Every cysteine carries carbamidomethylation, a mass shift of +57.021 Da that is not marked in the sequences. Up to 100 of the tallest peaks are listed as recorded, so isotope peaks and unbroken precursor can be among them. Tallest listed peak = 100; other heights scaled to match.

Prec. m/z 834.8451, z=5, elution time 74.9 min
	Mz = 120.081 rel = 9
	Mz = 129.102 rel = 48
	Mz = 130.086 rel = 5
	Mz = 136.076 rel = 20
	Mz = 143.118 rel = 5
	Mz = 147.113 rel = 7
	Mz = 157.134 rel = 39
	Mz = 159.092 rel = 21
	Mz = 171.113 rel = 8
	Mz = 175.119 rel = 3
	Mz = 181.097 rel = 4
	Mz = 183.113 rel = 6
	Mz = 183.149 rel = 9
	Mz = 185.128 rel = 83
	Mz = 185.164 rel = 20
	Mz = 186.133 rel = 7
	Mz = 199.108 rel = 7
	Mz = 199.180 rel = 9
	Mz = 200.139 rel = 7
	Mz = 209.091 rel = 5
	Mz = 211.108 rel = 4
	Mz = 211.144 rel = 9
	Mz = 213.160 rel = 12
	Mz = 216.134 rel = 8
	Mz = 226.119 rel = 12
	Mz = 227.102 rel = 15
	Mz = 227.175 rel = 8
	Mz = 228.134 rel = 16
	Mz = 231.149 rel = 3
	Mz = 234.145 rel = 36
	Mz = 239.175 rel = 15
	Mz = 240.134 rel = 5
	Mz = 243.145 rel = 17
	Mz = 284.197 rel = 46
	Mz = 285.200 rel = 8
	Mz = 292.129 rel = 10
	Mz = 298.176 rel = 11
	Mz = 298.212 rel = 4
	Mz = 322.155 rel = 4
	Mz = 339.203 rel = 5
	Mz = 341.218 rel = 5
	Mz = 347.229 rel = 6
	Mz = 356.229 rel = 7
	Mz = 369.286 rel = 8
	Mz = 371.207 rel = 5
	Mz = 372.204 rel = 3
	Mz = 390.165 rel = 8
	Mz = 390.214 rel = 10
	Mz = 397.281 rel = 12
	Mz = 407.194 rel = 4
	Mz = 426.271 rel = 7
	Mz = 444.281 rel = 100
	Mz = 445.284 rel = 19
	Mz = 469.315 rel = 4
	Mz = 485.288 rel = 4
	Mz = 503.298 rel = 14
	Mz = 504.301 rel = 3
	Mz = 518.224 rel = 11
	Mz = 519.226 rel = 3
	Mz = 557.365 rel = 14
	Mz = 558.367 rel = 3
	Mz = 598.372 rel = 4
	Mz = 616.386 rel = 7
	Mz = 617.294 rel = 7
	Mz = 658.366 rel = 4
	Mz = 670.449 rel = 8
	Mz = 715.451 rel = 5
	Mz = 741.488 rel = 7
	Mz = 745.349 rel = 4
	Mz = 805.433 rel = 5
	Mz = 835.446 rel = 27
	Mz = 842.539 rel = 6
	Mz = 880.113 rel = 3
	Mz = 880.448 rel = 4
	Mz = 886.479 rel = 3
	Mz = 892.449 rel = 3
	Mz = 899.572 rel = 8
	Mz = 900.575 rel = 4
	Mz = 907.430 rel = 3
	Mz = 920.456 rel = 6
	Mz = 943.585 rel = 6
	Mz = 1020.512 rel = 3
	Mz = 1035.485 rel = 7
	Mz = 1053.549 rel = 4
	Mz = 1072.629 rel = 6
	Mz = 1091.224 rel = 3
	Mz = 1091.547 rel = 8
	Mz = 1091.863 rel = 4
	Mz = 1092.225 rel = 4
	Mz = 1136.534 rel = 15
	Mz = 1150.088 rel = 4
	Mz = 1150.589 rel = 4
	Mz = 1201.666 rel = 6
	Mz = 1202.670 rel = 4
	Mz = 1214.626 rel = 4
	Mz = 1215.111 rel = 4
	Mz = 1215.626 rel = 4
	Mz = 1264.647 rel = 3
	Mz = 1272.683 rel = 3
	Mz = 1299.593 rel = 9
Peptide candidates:
  IAVILNKFPEYQVQVEGHANTTTGTEKEETTALLPLSK, very high
Precursor mass error: -0.1 ppm; Cleavages seen: 16 of 37; From protein: OmpA family protein (TDE_2028, Q73L37); Location: 1248-1285; Taxon: Treponema denticola; Residues the ladder does not order: I1-A2, L5-F8, P9-E16, G17-K27
Fragment annotation: 147.113 (y1) | 234.145 (y2) | 347.229 (y3) | 444.281 (y4) | 557.365 (y5) | 670.449 (y6) | 741.488 (y7) | 842.539 (y8) | 943.585 (y9) | 1072.629 (y10) | 1201.666 (y11) | 1150.088 (y22++) | 1091.224 (y30+++) | 185.128 (b2) | 284.197 (b3) | 397.281 (b4) | 899.572 (b8) | 129.102 (y1-H2O) | 130.086 (y1-NH3) | 216.134 (y2-H2O) | 426.271 (y4-H2O) | 157.134 (a2) | 369.286 (a4) | 143.118 (internal AV-CO) | 171.113 (internal AV) | 183.149 (internal LP-CO) | 185.164 (internal VI-CO) | 199.108 (internal PE-CO) | 199.180 (internal IL-CO) | 200.139 (internal LN-CO) | 209.091 (internal PE-H2O) | 211.144 (internal LP) | 213.160 (internal VI) | 227.102 (internal PE) | 227.175 (internal IL) | 228.134 (internal LN) | 243.145 (internal NK) | 292.129 (internal YQ) | 298.176 (internal PLS) | 298.212 (internal ALL) | 341.218 (internal ILN) | 356.229 (internal LNK) | 390.165 (internal PEY) | 390.214 (internal NKF) | 469.315 (internal ILNK) | 503.298 (internal LNKF) | 518.224 (internal PEYQ) | 617.294 (internal PEYQV) | 745.349 (internal PEYQVQ) | 120.081 (Imm-F) | 136.076 (Imm-Y) | 186.133 (b2 13C) | 285.200 (b3 13C) | 445.284 (y4 13C) | 504.301 (internal LNKF 13C) | 519.226 (internal PEYQ 13C) | 558.367 (y5 13C) | 900.575 (b8 13C) | 1150.589 (y22++ 13C) | 1202.670 (y11 13C)

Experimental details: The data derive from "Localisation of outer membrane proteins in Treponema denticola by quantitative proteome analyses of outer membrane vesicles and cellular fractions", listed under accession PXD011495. The material is from Treponema denticola ATCC 35405. SDS-PAGE for 6 min, in-gel trypsin digestion, Orbitrap (Q Exactive) LC-MS/MS, label-free quantification with MaxQuant. Peptides were produced with trypsin as the protease. MS instrument: Q Exactive.